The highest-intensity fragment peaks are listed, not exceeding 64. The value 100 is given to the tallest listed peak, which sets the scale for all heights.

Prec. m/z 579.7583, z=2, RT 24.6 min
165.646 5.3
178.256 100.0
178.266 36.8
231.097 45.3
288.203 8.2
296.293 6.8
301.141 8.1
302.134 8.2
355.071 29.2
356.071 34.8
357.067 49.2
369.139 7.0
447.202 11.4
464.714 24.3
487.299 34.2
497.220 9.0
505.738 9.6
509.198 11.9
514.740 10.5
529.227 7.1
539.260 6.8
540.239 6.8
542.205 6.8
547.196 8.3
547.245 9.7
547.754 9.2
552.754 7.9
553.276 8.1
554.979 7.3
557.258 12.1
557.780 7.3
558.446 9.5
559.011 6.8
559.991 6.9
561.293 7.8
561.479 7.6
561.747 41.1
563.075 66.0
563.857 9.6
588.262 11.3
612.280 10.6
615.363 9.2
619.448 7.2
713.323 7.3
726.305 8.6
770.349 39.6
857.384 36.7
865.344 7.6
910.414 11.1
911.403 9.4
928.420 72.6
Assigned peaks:
m/z 612.28: y5
m/z 713.32: y6 +T
m/z 770.35: y7 +G
m/z 857.38: y8 +S
m/z 928.42: y9 +A
m/z 464.71: y9^2+
m/z 529.23: y10^2+ +E
m/z 231.10: b2 +TE
m/z 302.13: b3 +A
m/z 865.34: b9
m/z 497.22: b10^2+ +K
m/z 910.41: y9-18
m/z 911.40: y9-17
m/z 447.20: internal GNM(ox)K
Proposed peptide: TEASGTGNM(ox)KF
Estimated probability: 0.99
Modified residues: oxidation on M9
Chemical formula: C47H75N13O19S
Mass error: -0.2 ppm
Precursor neutral mass: 1157.502 Da
Order taken from the database: G7-M9

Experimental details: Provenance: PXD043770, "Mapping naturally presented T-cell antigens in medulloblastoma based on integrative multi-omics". organism=Homo sapiens. Experimental condition: material: brain tumor tissue; clinical group: medulloblastoma; extract: HLA class I immunoprecipitation (W6/32). The spectra come from peptides that were not subjected to protease digestion. The measurements used Orbitrap Fusion Lumos as the mass spectrometer and CID for fragmentation.